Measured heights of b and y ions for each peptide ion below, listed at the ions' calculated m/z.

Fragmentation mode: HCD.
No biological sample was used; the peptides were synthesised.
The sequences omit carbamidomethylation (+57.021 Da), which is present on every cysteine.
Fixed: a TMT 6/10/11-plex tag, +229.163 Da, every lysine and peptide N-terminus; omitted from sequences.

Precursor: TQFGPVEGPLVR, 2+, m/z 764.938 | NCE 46
175.12 100 y1
274.19 11 y2
331.22 64 b1
459.28 79 b2
484.32 14 y4
541.35 73 y5
606.34 31 b3
663.37 91 b4
670.39 6 y6
760.42 7 b5
769.46 3 y7
859.49 13 b6
866.51 6 y8
923.53 10 y9
988.53 11 b7
1045.55 13 b8
1070.60 5 y10
1198.66 2 y11

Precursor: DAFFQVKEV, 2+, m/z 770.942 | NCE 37
345.20 100 b1
416.23 59 b2
563.30 69 b3
604.39 66 y3
647.88 50 b7(2+)
703.46 34 y4
710.37 50 b4
712.40 47 b8(2+)
831.51 25 y5
838.43 78 b5
937.50 38 b6
978.58 28 y6
1125.65 16 y7
1196.69 22 y8

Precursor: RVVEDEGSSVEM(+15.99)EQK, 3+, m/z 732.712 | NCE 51
193.64 16 b1(2+)
243.17 3 b2(2+)
292.71 3 b3(2+)
357.23 15 b4(2+)
376.28 54 y1
386.27 28 b1
414.74 100 b5(2+)
479.26 17 b6(2+)
485.34 5 b2
504.33 30 y2
507.77 16 b7(2+)
551.29 14 b8(2+)
584.41 5 b3
594.81 7 b9(2+)
633.38 16 y3
713.45 12 b4
828.48 47 b5
957.52 9 b6
1014.54 7 b7
1101.57 3 b8

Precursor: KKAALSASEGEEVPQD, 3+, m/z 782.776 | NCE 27
262.10 5 y2
359.16 70 y3
458.22 2 y4
600.43 1 b5(2+)
643.94 1 b6(2+)
679.46 2 b7(2+)
722.98 1 b8(2+)
787.50 4 b9(2+)
816.01 2 b10(2+)
880.53 10 b11(2+)
945.05 77 b12(2+)
994.59 100 b13(2+)

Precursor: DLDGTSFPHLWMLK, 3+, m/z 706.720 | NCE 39
345.20 12 b1
376.28 65 y1
458.28 6 b2
489.36 55 y2
528.81 5 y6(2+)
573.31 30 b3
577.34 9 y7(2+)
600.30 67 b9(2+)
620.40 61 y3
630.33 7 b4
656.84 14 b10(2+)
731.38 16 b5
749.88 3 b11(2+)
773.43 2 y11(2+)
806.48 100 y4
815.40 4 b12(2+)
818.41 55 b6
871.94 2 b13(2+)
919.56 35 y5
965.48 69 b7
1056.62 8 y6
1153.68 4 y7
1199.59 2 b9

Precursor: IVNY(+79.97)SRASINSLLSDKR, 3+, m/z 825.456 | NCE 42
175.12 32 y1
266.69 39 y2(2+)
324.21 1 y3(2+)
343.25 43 b1
424.26 2 y5(2+)
442.32 19 b2
480.81 2 y6(2+)
521.77 11 b6(2+)
524.32 1 y7(2+)
532.38 100 y2
556.37 16 b3
557.29 3 b7(2+)
581.34 3 y8(2+)
647.40 3 y3
681.40 2 y10(2+)
714.37 5 b10(2+)
716.92 3 y11(2+)
734.44 7 y4
757.88 3 b11(2+)
814.42 4 b12(2+)
847.52 4 y5
870.97 3 b13(2+)
886.43 3 b5
960.00 2 y14(2+)
972.00 5 b15(2+)
1047.64 4 y7
1066.56 4 y16(2+)
1161.68 5 y8
1361.80 4 y10
1432.83 3 y11